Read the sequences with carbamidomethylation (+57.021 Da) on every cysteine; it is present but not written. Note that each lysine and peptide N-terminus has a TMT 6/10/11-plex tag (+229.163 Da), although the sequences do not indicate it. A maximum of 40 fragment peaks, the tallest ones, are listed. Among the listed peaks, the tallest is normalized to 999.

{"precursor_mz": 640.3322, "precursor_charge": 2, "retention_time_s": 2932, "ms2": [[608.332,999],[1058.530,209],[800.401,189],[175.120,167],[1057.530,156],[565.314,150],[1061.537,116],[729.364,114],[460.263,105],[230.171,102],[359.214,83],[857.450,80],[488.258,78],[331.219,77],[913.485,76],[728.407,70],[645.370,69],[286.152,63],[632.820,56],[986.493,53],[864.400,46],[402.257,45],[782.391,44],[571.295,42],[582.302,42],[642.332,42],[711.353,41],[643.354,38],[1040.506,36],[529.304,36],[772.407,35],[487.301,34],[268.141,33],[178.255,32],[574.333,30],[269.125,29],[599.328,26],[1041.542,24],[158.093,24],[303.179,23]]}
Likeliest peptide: EEM[Oxidation]ASAIQR 99%
Calculated mass: 1278.6441 Da
Precursor error: +4.5 ppm
Protein: DUF2164 domain-containing protein (Dhaf_0278, B8G0S7)
Order not shown by the fragments: none
Marked peaks: 175.120 = y1, 303.179 = y2, 487.301 = y4, 574.333 = y5, 645.370 = y6, 359.214 = b1, 488.258 = b2, 864.400 = b6, 158.093 = y1-17, 286.152 = y2-17, 728.407 = y7-64, 857.450 = y8-64, 571.295 = b3-64, 642.332 = b4-64, 729.364 = b5-64, 800.401 = b6-64, 913.485 = b7-64, 1041.542 = b8-64, 331.219 = a1, 460.263 = a2, 608.332 = prec-64^2+, 230.171 = tag ion

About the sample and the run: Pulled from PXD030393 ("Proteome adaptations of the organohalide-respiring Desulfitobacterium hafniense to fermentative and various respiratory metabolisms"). The sample is from Desulfitobacterium hafniense DCB-2. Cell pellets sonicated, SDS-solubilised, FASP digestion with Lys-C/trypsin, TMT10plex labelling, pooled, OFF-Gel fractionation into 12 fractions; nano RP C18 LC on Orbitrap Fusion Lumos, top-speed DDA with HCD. Recorded for this sample: strain: DCB-2; material: cells; extract: OFF-Gel peptide fraction; fraction: 02. Enzyme: trypsin. Measured on Orbitrap Fusion Lumos (HCD).